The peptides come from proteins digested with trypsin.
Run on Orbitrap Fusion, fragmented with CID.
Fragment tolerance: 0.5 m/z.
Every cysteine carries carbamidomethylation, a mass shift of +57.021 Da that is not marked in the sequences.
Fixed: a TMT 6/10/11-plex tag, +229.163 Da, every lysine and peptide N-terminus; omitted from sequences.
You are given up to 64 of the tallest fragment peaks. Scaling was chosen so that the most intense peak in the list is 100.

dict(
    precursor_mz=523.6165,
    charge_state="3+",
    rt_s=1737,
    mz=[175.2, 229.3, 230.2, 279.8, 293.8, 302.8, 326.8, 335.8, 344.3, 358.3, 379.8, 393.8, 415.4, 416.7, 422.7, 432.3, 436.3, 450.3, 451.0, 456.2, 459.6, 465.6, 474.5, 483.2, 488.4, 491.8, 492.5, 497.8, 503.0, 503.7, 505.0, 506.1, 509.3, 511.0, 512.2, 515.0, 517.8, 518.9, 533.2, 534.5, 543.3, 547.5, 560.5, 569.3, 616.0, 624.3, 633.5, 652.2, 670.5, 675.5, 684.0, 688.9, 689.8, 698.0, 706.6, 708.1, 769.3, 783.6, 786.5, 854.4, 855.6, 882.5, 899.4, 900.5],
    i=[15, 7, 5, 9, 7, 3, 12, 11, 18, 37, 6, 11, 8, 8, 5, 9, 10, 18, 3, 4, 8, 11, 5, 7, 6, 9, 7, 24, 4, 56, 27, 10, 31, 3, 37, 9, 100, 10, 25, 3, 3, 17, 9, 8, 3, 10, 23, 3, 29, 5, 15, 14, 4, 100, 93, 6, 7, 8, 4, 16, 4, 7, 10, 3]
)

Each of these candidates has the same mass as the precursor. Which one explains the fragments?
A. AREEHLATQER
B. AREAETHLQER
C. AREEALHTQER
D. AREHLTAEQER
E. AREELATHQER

C; AREEALHTQER.

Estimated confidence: very high
Ions assigned:
ion	m/z
y1	175.2
y3	432.3
y4	533.2
y5	670.5
y5^2	335.8
y7	854.4
b2^2	229.3
b3^2	293.8
b4^2	358.3
b5	786.5
b5^2	393.8
b6	899.4
b6^2	450.3
b9^2	633.5
b10^2	698.0
y5-H2O^2	326.8
b8-H2O^2	560.5
b9-H2O^2	624.3
b10-H2O^2	688.9
b8^2 or b3-NH3	569.3
precursor-H2O^3	517.8
y7 M+1	855.6
b6 M+1	900.5